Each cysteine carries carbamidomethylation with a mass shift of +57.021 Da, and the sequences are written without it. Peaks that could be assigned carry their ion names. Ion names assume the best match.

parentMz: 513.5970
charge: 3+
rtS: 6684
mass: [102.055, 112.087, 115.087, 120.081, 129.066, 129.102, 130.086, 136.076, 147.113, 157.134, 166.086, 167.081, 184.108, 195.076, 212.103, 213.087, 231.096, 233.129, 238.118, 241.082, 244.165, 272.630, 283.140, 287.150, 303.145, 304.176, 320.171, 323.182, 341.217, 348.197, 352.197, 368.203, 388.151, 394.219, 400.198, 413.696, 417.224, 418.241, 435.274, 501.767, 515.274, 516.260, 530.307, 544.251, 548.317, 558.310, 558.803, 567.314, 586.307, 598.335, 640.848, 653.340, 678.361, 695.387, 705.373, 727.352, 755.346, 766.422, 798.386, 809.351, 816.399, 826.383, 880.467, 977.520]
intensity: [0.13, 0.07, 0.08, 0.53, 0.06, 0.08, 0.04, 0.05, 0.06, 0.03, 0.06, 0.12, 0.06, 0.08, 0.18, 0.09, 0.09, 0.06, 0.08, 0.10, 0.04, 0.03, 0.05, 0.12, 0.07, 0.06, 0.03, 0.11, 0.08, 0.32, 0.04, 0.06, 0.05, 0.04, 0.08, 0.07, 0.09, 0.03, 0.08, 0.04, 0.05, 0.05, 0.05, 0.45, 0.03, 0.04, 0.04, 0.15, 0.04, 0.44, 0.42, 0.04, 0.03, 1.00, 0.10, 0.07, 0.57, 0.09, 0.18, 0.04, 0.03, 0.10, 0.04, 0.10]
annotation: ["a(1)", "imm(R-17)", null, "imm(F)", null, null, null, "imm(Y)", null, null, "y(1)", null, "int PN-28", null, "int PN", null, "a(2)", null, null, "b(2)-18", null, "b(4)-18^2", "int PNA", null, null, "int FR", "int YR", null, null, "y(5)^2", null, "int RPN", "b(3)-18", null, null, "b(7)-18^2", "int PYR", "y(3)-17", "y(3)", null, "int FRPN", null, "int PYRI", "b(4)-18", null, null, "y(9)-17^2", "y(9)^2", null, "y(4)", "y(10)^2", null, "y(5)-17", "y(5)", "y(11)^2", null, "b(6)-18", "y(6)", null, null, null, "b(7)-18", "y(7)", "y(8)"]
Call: EEFRPNAPYRIF, 99%
PTMs: none | Elemental formula: C72H103N19O19 | Theoretical neutral mass: 1537.7678 Da | Mass error: +0.9 ppm | Intensity explained: 75% | Bonds covered: 10 of 11 | From protein: 4-aminobutyrate aminotransferase, mitochondrial (ABAT, P80404) | Position in protein: 368-379 | Species: Homo sapiens | Observed mass: 1537.769 Da | Residues whose order the peaks leave open: R10-I11

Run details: The sample under study is from Homo sapiens. Sample details: method: Q Exactive, LC-MS/MS. Ion dissociation was performed by HCD.